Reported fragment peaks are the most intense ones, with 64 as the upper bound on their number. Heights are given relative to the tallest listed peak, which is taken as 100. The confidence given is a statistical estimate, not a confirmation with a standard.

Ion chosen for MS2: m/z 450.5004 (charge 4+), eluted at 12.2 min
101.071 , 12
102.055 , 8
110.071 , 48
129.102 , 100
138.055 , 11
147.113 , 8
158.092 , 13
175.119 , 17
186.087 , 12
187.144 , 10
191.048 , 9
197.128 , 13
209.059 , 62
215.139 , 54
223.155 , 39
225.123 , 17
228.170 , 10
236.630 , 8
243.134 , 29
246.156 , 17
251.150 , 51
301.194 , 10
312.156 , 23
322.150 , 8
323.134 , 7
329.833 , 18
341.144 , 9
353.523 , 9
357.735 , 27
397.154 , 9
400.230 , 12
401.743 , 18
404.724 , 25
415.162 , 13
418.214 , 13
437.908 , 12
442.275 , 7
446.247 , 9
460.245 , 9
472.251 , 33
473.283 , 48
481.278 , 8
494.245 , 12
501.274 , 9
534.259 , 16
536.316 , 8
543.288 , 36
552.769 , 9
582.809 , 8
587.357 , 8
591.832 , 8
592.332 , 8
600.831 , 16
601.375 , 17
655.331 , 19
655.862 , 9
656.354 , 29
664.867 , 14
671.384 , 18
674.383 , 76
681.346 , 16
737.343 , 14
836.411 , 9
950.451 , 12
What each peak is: a1 = 101.07; Imm-E = 102.06; a2 = 158.09; y1 = 175.12; b2 = 186.09; y5^2+ = 301.19; b4-NH3 = 341.14; y6^2+ = 357.74; prec-NH3^4+ = 446.25; y4 = 473.28; y12^3+ = 481.28; b10-H2O^2+ = 534.26; y9^2+ = 536.32; y10-H2O^2+ = 591.83; y10-NH3^2+ = 592.33; y10^2+ = 600.83; y5 = 601.38; y11-H2O^2+ = 655.86; y11-NH3^2+ = 656.35; y11^2+ = 664.87
Suggested sequence: QGATLQENKDIKGQIR [secure, 99%]
Monoisotopic mass: 1797.9697 Da
Share of listed intensity explained: 24%
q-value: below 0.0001
Taxon: Akkermansia muciniphila

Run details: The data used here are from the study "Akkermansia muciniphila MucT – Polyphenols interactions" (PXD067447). Species of origin: Akkermansia muciniphila ATCC BAA-835. Conditions of this sample: strain: MucT (ATCC BAA-835); material: cells; medium: basal medium; treatment: vehicle control; time: 21 h. The protease used was trypsin. How were the spectra acquired? On Orbitrap Exploris 480, using HCD.